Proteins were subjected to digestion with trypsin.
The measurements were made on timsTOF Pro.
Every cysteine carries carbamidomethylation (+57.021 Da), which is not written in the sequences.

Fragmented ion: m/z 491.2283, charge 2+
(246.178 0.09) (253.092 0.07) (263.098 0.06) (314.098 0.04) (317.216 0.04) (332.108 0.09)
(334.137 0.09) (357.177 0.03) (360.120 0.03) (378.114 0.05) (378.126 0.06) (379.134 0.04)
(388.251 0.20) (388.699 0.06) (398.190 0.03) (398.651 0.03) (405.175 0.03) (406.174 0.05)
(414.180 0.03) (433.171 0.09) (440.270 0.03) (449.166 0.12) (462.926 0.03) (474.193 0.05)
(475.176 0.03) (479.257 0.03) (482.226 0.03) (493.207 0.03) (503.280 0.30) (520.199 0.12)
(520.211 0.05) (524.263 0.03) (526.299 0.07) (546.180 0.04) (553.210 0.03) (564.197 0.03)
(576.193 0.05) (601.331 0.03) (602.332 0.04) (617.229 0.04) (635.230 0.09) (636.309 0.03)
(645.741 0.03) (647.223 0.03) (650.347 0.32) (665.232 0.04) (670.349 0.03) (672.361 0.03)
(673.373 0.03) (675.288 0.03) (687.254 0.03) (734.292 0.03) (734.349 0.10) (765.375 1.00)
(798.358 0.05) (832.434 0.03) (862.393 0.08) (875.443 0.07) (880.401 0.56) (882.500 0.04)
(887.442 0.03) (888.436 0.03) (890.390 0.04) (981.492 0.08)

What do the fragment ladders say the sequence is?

A neutral mass of 980.442 Da follows from the precursor at m/z 491.2283 with charge 2+.

y series read C-terminus first; origin at water plus a proton (19.018):
y2 246.178: +227.160 = possibly K + V (order not shown)
y3 317.216: +71.038 = A
y4 388.251: +71.035 = A
y5 503.280: +115.029 = D
y6 650.347: +147.067 = F
y7 765.375: +115.028 = D
y8 880.401: +115.026 = D
Taking the last y ion from MH+ leaves 101.05 = T

Beginning at a proton (1.007), read the b ions from the N-terminus:
b? 332.108: +331.101 = an unread stretch
b? 665.232: +333.124 = possibly M(+15.99) + W (order not shown)
Taking water and the last b ion from MH+ leaves 298.21 = an unread stretch

So far the sequence reads TDDFDAA[gap 227.160], with masses in place of the unread parts.

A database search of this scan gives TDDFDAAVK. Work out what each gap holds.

227.160: VK, 227.163 by calculation
Total: 980.445 Da calculated, 980.442 Da from the precursor.

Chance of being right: 0.99
Annotation: 246.178 = y2; 314.098 = b3-H2O; 317.216 = y3; 332.108 = b3; 334.137 = int(FDA); 357.177 = int(DAAV); 378.126 = int(DDF); 388.251 = y4; 405.175 = int(FDAA); 449.166 = int(DFDA); 482.226 = precursor-H2O 2+; 503.280 = y5; 576.193 = b5-H2O; 647.223 = b6-H2O; 650.347 = y6; 665.232 = b6; 765.375 = y7; 862.393 = y8-H2O; 880.401 = y8